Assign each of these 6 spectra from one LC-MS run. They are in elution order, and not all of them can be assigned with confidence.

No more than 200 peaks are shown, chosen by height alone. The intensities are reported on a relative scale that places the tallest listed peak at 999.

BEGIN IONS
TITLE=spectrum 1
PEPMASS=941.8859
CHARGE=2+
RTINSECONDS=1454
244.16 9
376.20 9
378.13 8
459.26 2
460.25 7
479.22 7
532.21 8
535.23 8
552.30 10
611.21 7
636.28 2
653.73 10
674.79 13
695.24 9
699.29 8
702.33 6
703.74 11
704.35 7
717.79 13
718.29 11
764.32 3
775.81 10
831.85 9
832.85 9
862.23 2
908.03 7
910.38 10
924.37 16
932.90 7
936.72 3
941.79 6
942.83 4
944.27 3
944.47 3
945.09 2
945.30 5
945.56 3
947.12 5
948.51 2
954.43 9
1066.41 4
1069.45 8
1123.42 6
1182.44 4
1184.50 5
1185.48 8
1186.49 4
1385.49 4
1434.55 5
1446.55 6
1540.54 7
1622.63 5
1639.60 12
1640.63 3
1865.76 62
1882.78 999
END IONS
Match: GYIDSYDDHDNENTPK
Match confidence: toss-up, 60%
Peak assignments:
244.16 → y2
459.26 → y4
535.23 → y9++
699.29 → b6
702.33 → y6
717.79 → y12++
718.29 → y12++ iso1
831.85 → y14++
954.43 → y8
1066.41 → b9
1069.45 → y9
1184.50 → y10
1434.55 → y12
1639.60 → b14
1882.78 → p

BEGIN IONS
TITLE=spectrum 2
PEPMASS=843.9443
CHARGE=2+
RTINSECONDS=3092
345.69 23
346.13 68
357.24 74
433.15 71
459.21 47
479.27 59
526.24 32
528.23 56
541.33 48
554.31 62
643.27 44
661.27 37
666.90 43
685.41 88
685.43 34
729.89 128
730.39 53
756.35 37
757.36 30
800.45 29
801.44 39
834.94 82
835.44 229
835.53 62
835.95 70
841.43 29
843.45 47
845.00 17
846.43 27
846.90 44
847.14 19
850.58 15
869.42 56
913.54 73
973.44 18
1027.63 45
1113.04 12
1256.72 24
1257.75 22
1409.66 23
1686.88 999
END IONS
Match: EVSDETILDAKEPLK
Match confidence: likely, 70%
Alternative assignments: EVSDETIIDAKEPLK [long shot, 25%]
Peak assignments for the first candidate:
346.13 → internal-DET
357.24 → y3
433.15 → internal-SDET
459.21 → internal-DETI
643.27 → b6-H2O
661.27 → b6
685.43 → y6
729.89 → y13++
730.39 → y13++ iso1
756.35 → b7-H2O
757.36 → b7-H2O iso1
800.45 → y7
834.94 → p-H2O++
835.44 → p-NH3++
869.42 → b8-H2O
913.54 → y8
1256.72 → y11
1409.66 → b13-H2O
1686.88 → p

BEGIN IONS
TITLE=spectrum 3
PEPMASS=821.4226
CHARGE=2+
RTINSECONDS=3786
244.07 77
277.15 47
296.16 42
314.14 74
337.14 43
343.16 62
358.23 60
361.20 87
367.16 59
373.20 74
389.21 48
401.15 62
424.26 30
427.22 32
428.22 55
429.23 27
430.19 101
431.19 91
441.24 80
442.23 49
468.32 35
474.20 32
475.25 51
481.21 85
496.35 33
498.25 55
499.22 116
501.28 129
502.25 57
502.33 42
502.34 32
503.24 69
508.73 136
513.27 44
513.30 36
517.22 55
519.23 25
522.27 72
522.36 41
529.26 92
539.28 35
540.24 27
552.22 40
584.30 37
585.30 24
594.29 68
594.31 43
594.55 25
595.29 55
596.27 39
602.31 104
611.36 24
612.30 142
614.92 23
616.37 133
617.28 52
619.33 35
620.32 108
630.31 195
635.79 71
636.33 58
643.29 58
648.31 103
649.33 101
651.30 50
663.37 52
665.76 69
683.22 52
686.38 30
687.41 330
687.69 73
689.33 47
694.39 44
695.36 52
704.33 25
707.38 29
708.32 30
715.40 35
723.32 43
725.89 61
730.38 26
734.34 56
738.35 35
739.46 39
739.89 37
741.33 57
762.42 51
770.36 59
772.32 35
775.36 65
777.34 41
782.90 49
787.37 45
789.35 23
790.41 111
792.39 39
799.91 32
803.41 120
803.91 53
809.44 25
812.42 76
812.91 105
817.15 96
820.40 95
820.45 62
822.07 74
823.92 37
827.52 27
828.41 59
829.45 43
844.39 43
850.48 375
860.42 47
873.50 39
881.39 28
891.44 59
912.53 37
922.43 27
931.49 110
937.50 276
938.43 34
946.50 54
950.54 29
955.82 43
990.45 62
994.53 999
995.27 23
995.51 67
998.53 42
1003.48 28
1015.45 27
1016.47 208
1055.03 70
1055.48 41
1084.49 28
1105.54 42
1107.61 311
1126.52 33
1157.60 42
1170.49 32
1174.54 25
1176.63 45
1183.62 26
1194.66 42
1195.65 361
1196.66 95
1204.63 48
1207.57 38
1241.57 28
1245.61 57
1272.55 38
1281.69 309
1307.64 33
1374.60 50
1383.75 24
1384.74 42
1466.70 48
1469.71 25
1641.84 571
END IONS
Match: TGTTSSLGSYANTLIR
Match confidence: near certain, 99%
Peak assignments:
343.16 → b4-H2O
430.19 → b5-H2O
502.33 → y4
517.22 → b6-H2O
616.37 → y5
620.32 → a7
630.31 → b7-H2O
648.31 → b7
687.41 → y6
812.42 → p-H2O++
812.91 → p-NH3++
850.48 → y7
937.50 → y8
994.53 → y9
1107.61 → y10
1176.63 → y11-H2O
1194.66 → y11
1241.57 → b13
1281.69 → y12
1641.84 → p

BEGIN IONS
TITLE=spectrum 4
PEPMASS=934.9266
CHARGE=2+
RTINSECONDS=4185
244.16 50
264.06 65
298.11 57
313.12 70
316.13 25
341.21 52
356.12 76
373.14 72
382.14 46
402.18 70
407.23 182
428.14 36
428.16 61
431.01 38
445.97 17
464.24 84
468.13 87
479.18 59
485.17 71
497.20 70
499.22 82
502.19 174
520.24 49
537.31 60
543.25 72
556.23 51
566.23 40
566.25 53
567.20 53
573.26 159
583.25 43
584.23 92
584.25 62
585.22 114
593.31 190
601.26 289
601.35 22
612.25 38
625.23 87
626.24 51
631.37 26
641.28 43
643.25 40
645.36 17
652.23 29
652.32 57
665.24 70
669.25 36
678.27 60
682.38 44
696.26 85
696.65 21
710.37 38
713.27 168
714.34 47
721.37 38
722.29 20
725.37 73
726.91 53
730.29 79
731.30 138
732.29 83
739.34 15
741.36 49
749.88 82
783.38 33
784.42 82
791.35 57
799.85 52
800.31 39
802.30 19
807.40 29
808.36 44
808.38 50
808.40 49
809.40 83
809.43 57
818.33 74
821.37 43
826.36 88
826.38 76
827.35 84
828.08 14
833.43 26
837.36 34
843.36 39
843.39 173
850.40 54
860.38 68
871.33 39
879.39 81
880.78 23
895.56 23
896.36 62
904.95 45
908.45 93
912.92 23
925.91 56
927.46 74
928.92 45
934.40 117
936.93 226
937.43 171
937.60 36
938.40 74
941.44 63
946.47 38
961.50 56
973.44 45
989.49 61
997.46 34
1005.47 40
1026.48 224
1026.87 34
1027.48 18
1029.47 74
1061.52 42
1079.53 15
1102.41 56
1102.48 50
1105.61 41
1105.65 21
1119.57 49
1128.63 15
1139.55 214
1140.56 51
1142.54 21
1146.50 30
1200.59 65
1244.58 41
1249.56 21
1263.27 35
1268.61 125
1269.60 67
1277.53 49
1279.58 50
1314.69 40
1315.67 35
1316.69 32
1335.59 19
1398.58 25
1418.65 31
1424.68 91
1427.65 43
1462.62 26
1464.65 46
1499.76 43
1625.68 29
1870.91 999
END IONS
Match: NNSEGVELSMSQWYPK
Match confidence: near certain, 99%
Peak assignments:
316.13 → b3
402.18 → internal-SQW
407.23 → y3
428.14 → b4-NH3
502.19 → b5
573.26 → a6
583.25 → b6-H2O
584.23 → b6-NH3
593.31 → y4
601.26 → b6
713.27 → b7-NH3
721.37 → y5
730.29 → b7
808.40 → y6
826.36 → b8-NH3
843.39 → b8
925.91 → p-H2O++
1026.48 → y8
1027.48 → y8 iso1
1139.55 → y9
1268.61 → y10
1269.60 → y10 iso1
1424.68 → y12
1462.62 → b13
1625.68 → b14

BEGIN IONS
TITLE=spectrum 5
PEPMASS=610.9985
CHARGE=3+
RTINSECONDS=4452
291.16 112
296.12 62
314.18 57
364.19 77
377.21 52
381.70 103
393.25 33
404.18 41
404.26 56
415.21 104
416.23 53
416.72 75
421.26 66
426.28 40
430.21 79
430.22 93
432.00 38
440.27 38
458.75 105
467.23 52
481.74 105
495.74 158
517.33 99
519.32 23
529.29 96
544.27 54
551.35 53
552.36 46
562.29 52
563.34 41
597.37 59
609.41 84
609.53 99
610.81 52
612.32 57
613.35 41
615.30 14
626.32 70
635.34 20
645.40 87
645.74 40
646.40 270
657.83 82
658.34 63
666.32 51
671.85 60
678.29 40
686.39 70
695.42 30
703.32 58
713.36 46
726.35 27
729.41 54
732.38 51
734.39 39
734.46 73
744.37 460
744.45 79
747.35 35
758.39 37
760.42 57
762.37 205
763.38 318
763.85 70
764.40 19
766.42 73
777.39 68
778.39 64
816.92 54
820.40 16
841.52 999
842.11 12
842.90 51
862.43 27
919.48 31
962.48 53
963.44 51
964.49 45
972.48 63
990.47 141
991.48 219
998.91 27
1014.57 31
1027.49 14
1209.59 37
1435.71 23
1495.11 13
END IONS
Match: EFRIESPMPVQILSGK
Match confidence: very likely, 90%
Peak assignments:
291.16 → y3
381.70 → b6++
415.21 → b3-H2O
421.26 → y8++
430.22 → b7++
495.74 → b8++
517.33 → y5
544.27 → b9++
551.35 → internal-PVQIL
645.40 → y6
657.83 → b11++
734.39 → a6
744.37 → b6-H2O
744.45 → y7
762.37 → b6
841.52 → y8
962.48 → a8
972.48 → b8-H2O
990.47 → b8

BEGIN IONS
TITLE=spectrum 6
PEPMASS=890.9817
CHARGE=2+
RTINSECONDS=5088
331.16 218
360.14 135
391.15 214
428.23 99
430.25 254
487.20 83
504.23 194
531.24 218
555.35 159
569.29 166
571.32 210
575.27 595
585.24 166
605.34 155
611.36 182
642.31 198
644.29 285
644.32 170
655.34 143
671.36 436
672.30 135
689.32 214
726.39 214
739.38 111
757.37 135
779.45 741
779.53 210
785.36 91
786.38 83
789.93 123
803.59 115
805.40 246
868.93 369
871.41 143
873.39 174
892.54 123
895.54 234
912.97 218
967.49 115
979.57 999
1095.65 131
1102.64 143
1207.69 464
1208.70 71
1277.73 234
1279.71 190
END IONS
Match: AMLGMANLSLPIFAGFK
Match confidence: very likely, 90%
Peak assignments:
504.23 → b5
575.27 → b6
672.30 → b7-NH3
689.32 → b7
779.45 → y7
785.36 → b8-NH3
871.41 → b9-H2O
979.57 → y9
1277.73 → y12

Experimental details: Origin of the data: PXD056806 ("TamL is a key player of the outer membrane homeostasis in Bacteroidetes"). Sample origin: Flavobacterium johnsoniae. Outer membrane or OMV proteins digested by FASP with trypsin; nanoLC (C18 Aurora 25 cm, 60 min gradient) on timsTOF Pro with DDA-PASEF. The sample: medium: CYE medium. The proteins were cleaved with trypsin. Instrument: timsTOF Pro.